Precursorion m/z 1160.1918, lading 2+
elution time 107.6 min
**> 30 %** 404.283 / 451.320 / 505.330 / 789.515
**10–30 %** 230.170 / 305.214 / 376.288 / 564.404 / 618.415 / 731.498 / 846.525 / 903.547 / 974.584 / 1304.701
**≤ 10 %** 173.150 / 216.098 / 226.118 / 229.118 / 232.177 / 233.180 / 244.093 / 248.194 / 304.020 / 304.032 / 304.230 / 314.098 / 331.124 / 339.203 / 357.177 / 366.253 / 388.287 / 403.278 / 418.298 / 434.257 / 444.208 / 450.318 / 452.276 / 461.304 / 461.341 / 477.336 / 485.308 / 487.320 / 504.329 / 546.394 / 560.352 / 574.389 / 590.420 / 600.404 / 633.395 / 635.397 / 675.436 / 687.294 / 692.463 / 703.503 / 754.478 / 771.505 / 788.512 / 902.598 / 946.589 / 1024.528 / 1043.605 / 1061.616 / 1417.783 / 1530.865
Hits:
1. [TMTpro]-VTILN[Deamidated]GASQDLIPQLK[TMTpro]	99%
Elemental formula: C92[13C]14H181N21[15N]4O31 | Matched intensity: 84% | Backbone bonds with an ion: 14 of 15 | From protein: Catechol O-methyltransferase (Comt, P22734) | Protein positions: 155-170 | Species: Rattus norvegicus | Neutral mass: 2318.369 Da | Stretches of unproven order: Q9-D10
Peak labels:
  216.098 internal SQ
  226.118 internal PQ
  229.118 internal LN[Deamidated]
  244.093 internal QD
  305.214 cleaved tag
  331.124 internal SQD
  339.203 internal IPQ
  357.177 internal QDL
  376.288 a(1)
  404.283 b(1)
  444.208 internal SQDL
  451.320 y(1)
  477.336 a(2)
  487.320 b(2)-H2O
  505.330 b(2)
  546.394 y(2)-H2O
  564.404 y(2)
  590.420 a(3)
  600.404 b(3)-H2O
  618.415 b(3)
  675.436 y(3)-NH3
  692.463 y(3)
  703.503 a(4)
  731.498 b(4)
  771.505 y(4)-H2O
  789.515 y(4)
  846.525 b(5)
  902.598 y(5)
  903.547 b(6)
  946.589 a(7)
  974.584 b(7)
  1043.605 b(8)-H2O
  1061.616 b(8)
  1304.701 b(10)
  1417.783 b(11)
  1530.865 b(12)

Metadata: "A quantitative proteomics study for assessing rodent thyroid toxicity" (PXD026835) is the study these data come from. Organism: Rattus norvegicus. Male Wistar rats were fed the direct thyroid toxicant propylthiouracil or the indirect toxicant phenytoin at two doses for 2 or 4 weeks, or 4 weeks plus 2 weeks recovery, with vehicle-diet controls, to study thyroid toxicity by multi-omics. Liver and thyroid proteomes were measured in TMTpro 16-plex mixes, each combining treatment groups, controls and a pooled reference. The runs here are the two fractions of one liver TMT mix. The digesting enzyme was trypsin. Data were collected with HCD fragmentation on Q Exactive HF.